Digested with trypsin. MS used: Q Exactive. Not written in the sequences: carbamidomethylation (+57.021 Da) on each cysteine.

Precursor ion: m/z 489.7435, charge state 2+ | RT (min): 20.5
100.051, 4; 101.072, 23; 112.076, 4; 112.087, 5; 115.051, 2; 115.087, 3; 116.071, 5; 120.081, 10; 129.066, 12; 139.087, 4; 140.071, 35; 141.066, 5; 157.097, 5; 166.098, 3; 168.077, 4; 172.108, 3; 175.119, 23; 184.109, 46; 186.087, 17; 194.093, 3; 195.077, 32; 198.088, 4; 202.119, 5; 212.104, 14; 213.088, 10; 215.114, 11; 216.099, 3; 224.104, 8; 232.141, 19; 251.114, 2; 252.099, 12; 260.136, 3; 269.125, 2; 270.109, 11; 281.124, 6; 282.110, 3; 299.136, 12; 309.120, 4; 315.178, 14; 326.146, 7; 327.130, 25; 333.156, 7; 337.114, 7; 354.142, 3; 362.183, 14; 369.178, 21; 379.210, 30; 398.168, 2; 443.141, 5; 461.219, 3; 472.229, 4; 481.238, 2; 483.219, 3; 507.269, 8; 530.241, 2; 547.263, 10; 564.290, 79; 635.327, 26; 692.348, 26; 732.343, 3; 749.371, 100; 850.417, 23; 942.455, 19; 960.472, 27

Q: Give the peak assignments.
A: y1 +R at 175.12, y2 +G at 232.14, y3 +F at 379.21, y4 +Q at 507.27, y5 +G at 564.29, y6 +A at 635.33, y7 +G at 692.35, y8 +G at 749.37, y9 +T at 850.42, y2-NH3 at 215.11, y3-NH3 at 362.18, y5-NH3 at 547.26, y8-NH3 at 732.34, b2-H2O at 212.10, b2-NH3 at 213.09, b3-H2O at 269.13, b3-NH3 at 270.11, b4-H2O at 326.15, b4-NH3 at 327.13, b5-NH3 at 398.17, a1 at 101.07, a2 at 202.12, int GG at 115.05, int GA at 129.07, int GQ at 186.09, int TGG-H2O at 198.09, int TGG at 216.10, int GQF at 333.16, imm. R-NH3 at 112.09, imm. F at 120.08

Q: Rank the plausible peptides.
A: QTGGAGQFGR 0.99

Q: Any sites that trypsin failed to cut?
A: No.

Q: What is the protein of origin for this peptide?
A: Elongation factor G (fusA, A0A0B7GY56, Treponema phagedenis), residues 496 to 505 (not unique: other genes encoding it, 1).